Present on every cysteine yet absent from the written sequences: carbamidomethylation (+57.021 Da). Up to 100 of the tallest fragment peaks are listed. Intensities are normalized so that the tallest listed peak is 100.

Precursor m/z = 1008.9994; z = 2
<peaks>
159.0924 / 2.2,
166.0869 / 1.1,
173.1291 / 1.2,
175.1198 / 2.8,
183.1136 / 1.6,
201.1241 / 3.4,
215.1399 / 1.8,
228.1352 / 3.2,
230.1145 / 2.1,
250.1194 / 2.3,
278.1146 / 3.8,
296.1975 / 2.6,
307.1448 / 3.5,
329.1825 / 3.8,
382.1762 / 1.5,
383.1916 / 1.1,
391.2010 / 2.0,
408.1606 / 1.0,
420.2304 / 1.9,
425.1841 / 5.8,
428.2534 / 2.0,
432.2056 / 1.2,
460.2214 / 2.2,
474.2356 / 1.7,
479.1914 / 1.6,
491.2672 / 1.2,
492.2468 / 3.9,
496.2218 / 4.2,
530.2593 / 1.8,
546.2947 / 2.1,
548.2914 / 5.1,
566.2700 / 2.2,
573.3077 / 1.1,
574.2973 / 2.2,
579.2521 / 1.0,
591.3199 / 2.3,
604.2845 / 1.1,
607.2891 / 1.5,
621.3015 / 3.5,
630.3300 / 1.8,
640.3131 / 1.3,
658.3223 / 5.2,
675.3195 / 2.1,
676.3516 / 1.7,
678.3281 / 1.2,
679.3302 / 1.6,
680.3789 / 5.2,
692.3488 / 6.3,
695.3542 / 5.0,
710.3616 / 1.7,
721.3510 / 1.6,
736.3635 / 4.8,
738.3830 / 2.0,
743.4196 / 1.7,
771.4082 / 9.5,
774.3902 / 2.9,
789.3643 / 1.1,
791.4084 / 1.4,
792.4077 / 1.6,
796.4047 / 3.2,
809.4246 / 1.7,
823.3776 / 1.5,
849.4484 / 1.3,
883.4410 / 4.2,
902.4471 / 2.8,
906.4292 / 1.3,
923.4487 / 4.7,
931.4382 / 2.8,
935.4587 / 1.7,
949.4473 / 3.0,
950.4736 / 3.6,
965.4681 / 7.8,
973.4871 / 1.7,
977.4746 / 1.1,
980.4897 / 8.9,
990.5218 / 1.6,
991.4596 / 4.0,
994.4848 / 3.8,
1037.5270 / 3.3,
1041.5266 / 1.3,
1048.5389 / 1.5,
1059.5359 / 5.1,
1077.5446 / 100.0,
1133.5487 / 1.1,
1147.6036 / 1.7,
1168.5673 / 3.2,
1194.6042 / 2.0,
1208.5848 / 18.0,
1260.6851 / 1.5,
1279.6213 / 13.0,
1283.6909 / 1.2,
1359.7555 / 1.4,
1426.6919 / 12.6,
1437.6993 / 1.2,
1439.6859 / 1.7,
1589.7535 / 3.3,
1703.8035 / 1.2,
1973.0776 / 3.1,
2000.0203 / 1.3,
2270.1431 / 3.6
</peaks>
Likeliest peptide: VTINYFAMPPSTFGAICK, almost certain
Modified residues: only the fixed ones | Molecular formula: C93H141N21O25S2 | Calculated mass: 2015.9849 Da | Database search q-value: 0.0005
Annotated peaks: a2 173.1291; b2-H2O 183.1136; b2 201.1241; internal-TI 215.1399; internal-IN 228.1352; internal-NY-CO 250.1194; internal-NY 278.1146; b3-H2O 296.1975; y2 307.1448; internal-TIN 329.1825; internal-YFA 382.1762; internal-PPST 383.1916; internal-INY 391.2010; y3 420.2304; internal-NYF 425.1841; b4 428.2534; y4-NH3 474.2356; y4 491.2672; internal-TINY 492.2468; internal-NYFA 496.2218; internal-PPSTF 530.2593; y5 548.2914; b5-H2O 573.3077; b5-NH3 574.2973; b5 591.3199; y12^2+ 640.3131; y6-NH3 678.3281; y6 695.3542; b6-NH3 721.3510; b6 738.3830; b7-H2O 791.4084; b7-NH3 792.4077; y7 796.4047; b7 809.4246; y8 883.4410; b8-NH3 923.4487; y17-H2O^2+ 950.4736; y9 980.4897; b9 1037.5270; y10-H2O 1059.5359; y10 1077.5446; y11 1208.5848; y12 1279.6213; y13 1426.6919; y14 1589.7535; y15 1703.8035

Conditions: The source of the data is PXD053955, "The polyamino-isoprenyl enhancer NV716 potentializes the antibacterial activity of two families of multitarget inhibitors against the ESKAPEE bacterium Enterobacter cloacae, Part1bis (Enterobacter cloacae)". Source species: Enterobacter cloacae. Sample details: strain: ATCC 23355; material: cell lysate; extract: streptavidin enrichment of click-labelled proteins. Digested with trypsin. The measurements were made on Q Exactive Plus. These are deconvoluted peaks, so an ion of higher charge, the precursor included, can appear at its 1+ m/z.